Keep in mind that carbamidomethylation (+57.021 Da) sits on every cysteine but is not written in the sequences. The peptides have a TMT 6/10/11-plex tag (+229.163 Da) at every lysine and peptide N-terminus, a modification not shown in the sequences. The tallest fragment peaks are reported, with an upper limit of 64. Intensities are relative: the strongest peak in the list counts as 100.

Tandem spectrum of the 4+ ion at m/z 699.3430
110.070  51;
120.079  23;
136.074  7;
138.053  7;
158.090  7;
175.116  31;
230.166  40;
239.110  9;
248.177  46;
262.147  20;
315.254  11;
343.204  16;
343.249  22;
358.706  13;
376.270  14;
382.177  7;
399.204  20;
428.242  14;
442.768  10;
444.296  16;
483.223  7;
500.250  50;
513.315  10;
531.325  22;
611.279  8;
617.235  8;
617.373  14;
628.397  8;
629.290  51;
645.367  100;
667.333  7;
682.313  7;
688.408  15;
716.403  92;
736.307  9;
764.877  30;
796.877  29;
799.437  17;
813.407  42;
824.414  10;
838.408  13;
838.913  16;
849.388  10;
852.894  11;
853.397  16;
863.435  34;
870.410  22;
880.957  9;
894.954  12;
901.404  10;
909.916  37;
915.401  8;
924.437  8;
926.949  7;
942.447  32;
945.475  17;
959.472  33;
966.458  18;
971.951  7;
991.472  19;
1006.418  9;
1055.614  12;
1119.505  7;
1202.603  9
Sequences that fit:
* ITSNAM[+15.9949]INACRDFLELAETHSR | very high
Precursor mass error: -11.2 ppm | Backbone bonds with an ion: 17 of 21 | Protein: Oxysterol-binding protein 2 (Osbp2, Q5QNQ6) | Species: Mus musculus | Measured neutral mass: 2793.343 Da
Ions assigned: b4 645.37; b5 716.40; y5 629.29; imm(H) 110.07; y4 500.25; y7 813.41; cleaved tag 230.17; y15^2 909.92; b6 863.44; y8 942.45; y1 175.12; b12^2 796.88; imm(F) 120.08; b3 531.33; b1 343.25; b13^2 870.41; y3 399.20; y2 262.15; b15^2 991.47; y16^2 966.46; b6-CH4SO 799.44; b2 444.30; y14^2 13C 853.40; a5 688.41; a4 617.37; y14^2 852.89; a1 315.25; y15-NH3^2 901.40; b3-H2O 513.32; internal-TH 239.11; y10 1202.60; y5-H2O 611.28; y8-H2O 924.44; b14^2 926.95; y1-NH3 158.09; y4-NH3 483.22; y6-H2O 682.31; y3-NH3 382.18

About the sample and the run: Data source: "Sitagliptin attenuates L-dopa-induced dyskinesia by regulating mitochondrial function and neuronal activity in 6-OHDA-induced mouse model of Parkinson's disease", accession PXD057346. The material is from Mus musculus. The sample: run type: fraction series; material: striatum; mixed conditions: vehicle + L-dopa and sitagliptin + L-dopa; fraction: fraction 01. The protease used was trypsin. Instrument = Orbitrap Exploris 240; fragmentation = HCD.